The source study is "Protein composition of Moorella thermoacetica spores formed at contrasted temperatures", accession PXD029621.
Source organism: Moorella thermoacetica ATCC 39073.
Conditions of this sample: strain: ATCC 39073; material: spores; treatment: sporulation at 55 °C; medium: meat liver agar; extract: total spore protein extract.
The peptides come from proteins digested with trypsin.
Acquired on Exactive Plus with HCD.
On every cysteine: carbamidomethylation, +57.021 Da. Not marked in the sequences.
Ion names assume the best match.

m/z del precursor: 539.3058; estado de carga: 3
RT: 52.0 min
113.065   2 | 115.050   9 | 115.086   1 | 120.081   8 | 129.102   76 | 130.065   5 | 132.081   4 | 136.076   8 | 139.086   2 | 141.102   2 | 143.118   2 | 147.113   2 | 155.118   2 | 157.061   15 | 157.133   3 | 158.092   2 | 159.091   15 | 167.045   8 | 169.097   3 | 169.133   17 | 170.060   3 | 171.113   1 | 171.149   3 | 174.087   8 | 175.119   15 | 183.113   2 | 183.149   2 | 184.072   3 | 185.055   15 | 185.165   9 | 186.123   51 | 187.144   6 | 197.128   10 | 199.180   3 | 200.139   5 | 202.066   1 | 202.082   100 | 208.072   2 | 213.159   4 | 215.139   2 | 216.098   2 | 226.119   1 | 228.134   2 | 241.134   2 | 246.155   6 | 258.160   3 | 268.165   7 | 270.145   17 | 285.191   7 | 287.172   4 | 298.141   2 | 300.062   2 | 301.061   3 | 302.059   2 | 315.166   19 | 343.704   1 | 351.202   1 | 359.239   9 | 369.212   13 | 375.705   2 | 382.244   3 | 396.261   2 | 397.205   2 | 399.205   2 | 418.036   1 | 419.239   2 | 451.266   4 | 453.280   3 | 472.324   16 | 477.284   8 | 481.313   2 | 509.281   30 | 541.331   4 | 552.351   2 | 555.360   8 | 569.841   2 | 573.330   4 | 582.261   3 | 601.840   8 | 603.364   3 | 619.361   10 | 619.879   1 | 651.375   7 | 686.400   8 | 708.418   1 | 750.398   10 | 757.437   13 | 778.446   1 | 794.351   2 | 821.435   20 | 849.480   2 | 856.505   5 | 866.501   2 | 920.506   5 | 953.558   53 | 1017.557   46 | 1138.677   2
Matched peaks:
mz,ion
143.118,internal VA-CO
158.092,y1-NH3
169.133,internal PV-CO
171.113,internal VA
174.087,a2
175.119,y1
184.072,b2-H2O
185.055,b2-NH3
185.165,internal IV-CO
186.123,internal GK
197.128,internal PV
200.139,internal NI-CO
202.082,b2
213.159,internal IV
228.134,internal NI
246.155,y2
268.165,internal PVA
285.191,internal VGK
287.172,a3
298.141,b3-NH3
315.166,b3
343.704,y6-CH4SO++
359.239,y3
375.705,y6++
382.244,internal VGKP
396.261,internal KPVA
397.205,b4-NH3
399.205,internal PVAM
472.324,y4
477.284,y9-CH4SO++
509.281,y9++
541.331,y10-CH4SO++
555.360,y5-CH4SO
569.841,y11-CH4SO++
573.330,y10++
601.840,y11++
619.361,y5
651.375,y12++
686.400,y6-CH4SO
750.398,y6
757.437,y7-CH4SO
778.446,b8-NH3
821.435,y7
849.480,b9-NH3
856.505,y8-CH4SO
866.501,b9
920.506,y8
953.558,y9-CH4SO
1017.557,y9
1138.677,y11-CH4SO
Best hit: SNIVGKPVAMM(ox)LLAR
Conf.: 70%
Also possible: SNIVGKPVAM(ox)MLLAR - 30%
Neutral mass: 1614.896 Da